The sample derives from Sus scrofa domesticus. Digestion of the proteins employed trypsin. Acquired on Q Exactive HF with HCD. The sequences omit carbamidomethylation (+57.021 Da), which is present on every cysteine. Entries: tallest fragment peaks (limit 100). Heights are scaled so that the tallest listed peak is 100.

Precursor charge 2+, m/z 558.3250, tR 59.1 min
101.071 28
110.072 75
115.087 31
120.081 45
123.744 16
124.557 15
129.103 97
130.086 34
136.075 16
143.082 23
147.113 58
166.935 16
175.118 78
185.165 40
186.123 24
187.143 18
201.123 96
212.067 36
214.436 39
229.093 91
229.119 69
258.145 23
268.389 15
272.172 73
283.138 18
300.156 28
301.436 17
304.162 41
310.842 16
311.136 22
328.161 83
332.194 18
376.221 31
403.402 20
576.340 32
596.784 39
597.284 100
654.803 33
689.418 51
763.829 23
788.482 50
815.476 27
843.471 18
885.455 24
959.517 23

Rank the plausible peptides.
#1 NNVVITVTQK 99%

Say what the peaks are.
y(1) 147.113; y(3) 376.221; y(5) 576.340; y(6) 689.418; y(7) 788.482; b(2) 229.093; b(3) 328.161; y(1)-H2O 129.103; y(1)-NH3 130.086; y(2)-NH3 258.145; b(2)-NH3 212.067; b(3)-NH3 311.136; imm(Q) 101.071